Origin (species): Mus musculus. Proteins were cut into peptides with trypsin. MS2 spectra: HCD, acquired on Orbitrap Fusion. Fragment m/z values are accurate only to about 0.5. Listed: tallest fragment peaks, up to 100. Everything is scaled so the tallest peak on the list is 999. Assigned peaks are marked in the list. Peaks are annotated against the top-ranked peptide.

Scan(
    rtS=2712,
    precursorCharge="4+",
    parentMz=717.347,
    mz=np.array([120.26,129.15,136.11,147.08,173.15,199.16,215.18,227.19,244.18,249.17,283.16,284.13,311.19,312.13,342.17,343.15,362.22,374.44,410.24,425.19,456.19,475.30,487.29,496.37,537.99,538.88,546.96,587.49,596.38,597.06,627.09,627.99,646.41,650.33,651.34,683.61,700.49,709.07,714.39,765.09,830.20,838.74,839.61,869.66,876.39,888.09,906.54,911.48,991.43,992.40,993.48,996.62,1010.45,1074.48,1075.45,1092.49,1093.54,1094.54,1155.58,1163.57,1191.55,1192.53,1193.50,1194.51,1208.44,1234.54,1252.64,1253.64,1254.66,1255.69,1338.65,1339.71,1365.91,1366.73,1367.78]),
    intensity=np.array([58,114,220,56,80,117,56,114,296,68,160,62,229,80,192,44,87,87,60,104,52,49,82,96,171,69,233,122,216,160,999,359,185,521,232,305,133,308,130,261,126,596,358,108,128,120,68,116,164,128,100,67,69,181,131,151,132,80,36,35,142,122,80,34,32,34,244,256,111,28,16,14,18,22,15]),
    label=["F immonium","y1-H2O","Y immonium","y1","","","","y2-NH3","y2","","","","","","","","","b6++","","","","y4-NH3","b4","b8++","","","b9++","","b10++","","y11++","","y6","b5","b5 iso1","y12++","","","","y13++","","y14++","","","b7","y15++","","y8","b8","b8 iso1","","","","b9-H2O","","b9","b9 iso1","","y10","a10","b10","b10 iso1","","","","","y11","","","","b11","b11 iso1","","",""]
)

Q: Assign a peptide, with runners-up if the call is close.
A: NRESYPEDTVFYIPEDHKPGTFPK
Match confidence: 99%

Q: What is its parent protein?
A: Rho GTPase-activating protein 7 (Dlc1, Q9R0Z9), residues 362 to 385.

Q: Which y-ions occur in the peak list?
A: y1, y2, y6, y8, y10, y11, y12, y13, y14 and y15.

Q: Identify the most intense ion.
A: m/z 627.09 is y11++: the last 11 residues (PEDHKPGTFPK), charge 2+.